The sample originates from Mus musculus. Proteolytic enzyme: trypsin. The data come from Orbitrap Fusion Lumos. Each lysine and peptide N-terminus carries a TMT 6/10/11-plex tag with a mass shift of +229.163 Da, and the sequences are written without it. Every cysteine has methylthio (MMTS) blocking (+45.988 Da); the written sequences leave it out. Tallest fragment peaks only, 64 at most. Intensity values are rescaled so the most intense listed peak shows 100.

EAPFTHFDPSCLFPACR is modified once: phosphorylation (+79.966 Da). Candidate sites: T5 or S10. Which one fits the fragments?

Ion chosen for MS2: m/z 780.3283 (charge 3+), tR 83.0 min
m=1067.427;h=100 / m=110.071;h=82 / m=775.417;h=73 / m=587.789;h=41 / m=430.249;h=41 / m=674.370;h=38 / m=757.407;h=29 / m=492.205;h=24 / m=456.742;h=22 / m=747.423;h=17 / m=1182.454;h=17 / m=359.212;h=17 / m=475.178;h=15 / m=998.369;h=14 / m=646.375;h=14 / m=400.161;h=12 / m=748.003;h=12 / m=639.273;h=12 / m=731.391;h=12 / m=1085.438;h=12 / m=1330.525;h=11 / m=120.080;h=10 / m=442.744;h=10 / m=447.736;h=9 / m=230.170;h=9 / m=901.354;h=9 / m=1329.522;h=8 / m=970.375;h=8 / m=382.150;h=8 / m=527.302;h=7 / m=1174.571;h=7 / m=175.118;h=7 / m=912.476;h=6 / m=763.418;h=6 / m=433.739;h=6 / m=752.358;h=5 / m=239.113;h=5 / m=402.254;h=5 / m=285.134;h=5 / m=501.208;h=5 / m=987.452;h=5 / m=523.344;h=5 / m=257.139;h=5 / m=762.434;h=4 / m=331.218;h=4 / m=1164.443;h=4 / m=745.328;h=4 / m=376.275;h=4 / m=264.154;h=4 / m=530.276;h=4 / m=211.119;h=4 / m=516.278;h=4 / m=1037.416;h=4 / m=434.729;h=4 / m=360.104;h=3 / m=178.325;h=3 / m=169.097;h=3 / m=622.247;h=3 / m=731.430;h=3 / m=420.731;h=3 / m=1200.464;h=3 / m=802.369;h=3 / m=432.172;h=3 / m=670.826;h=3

The site is S10, that is, EAPFTHFDPS[Phospho]CLFPACR. With the modification on S10 there is a fit to b6(2+) at 456.742, b8(2+) at 587.789 and b5 at 775.417; with it on T5 there is not.

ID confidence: 0.99
Ions assigned: imm. H = 110.071, imm. F = 120.080, int. AP = 169.097, y1 = 175.118, int. TH-CO = 211.119, whole tag = 230.170, int. TH = 239.113, int. HF-CO = 257.139, int. HF = 285.134, a1 = 331.218, b1 = 359.212, int. HFD = 400.161, a2 = 402.254, b2 = 430.249, b6-H2O(2+) = 447.736, b6(2+) = 456.742, y4-NH3 = 475.178, y4 = 492.205, int. THFD = 501.208, b3 = 527.302, b7(2+) = 530.276, b8(2+) = 587.789, y5-NH3 = 622.247, y5 = 639.273, a4 = 646.375, b10-H3PO4(2+) = 670.826, b4 = 674.370, b11-H3PO4(2+) = 745.328, a5 = 747.423, y6 = 752.358, b5-H2O = 757.407, b5 = 775.417, y7 = 901.354, b6 = 912.476, y8-H3PO4 = 970.375, y9-H3PO4 = 1067.427, b8 = 1174.571, y10-H3PO4 = 1182.454, y11-H3PO4 = 1329.522, y11-H3PO4+i = 1330.525